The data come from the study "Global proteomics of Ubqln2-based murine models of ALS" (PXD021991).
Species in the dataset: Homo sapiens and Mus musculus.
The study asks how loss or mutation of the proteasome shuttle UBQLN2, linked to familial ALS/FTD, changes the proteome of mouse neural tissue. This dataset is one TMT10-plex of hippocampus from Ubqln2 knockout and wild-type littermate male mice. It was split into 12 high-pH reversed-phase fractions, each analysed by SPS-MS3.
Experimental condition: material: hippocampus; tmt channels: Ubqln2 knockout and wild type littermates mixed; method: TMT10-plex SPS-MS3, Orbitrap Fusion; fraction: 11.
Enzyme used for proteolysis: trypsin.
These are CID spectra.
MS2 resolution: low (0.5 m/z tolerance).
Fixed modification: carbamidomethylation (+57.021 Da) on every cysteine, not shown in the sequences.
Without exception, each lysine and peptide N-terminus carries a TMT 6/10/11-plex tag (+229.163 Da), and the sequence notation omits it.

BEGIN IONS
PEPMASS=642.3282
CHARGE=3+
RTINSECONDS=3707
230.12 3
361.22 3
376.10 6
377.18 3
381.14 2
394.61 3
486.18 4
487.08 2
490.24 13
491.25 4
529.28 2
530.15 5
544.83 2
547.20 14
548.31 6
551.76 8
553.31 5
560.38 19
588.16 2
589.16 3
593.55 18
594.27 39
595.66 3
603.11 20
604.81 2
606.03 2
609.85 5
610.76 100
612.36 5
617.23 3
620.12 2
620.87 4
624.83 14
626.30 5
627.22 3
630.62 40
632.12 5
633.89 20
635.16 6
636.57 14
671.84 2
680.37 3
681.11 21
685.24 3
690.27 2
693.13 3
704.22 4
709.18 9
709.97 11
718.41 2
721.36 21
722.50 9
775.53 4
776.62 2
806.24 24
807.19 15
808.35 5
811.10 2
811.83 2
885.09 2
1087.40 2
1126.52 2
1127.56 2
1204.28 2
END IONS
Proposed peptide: SDCTLPDSVSSGNK - confident, 99%
Modified residues: only the fixed ones
Formula: C73[13C]8H135N19[15N]2O30S
Calculated mass: 1923.9614 Da
Error: +0.7 ppm
Matched intensity: 42%
Backbone bonds with an ion: 7 of 13
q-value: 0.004
Organism: Mus musculus
Precursor neutral mass: 1923.963 Da
Fragment assignments: 376.10 y1, 490.24 y2, 547.20 y3, 721.36 y5, 361.22 y5++, 560.38 y9++, 693.13 b4, 806.24 b5, 553.31 b8++, 603.11 b9++, 530.15 y3-NH3, 704.22 y5-NH3, 593.55 b9-H2O++, 709.18 b12-H2O++, 551.76 y9-NH3++ or y9-H2O++, 681.11 b11-H2O++ or b11-NH3++, 636.57 precursor-H2O+++, 491.25 y2 iso1, 548.31 y3 iso1, 722.50 y5 iso1, 807.19 b5 iso1